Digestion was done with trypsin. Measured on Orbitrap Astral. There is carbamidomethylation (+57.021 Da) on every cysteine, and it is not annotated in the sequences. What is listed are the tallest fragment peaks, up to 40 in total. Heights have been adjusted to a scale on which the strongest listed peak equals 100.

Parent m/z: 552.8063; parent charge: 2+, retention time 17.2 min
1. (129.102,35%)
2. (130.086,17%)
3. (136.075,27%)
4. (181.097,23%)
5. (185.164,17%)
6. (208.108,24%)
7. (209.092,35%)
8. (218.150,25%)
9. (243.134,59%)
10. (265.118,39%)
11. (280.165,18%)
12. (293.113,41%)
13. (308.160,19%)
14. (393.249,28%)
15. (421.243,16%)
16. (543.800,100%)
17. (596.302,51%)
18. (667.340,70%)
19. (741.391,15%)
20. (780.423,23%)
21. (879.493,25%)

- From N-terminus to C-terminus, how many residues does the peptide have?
  Its length is 10 residues.

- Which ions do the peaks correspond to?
  y2+ +AK = 218.150, y5+ +SYQ = 596.302, y6+ +A = 667.340, y7+ +L = 780.423, y8+ +V = 879.493, y1-H2O+ = 129.102, y1-NH3+ = 130.086, b2-H2O+ = 208.108, b2-NH3+ = 209.092, b3-NH3+ = 308.160, b4-NH3+ = 421.243, b7-H2O+ = 741.391, precursor-H2O++ = 543.800, imm(Y) = 136.075

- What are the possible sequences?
  QPVLASYQAK (very high)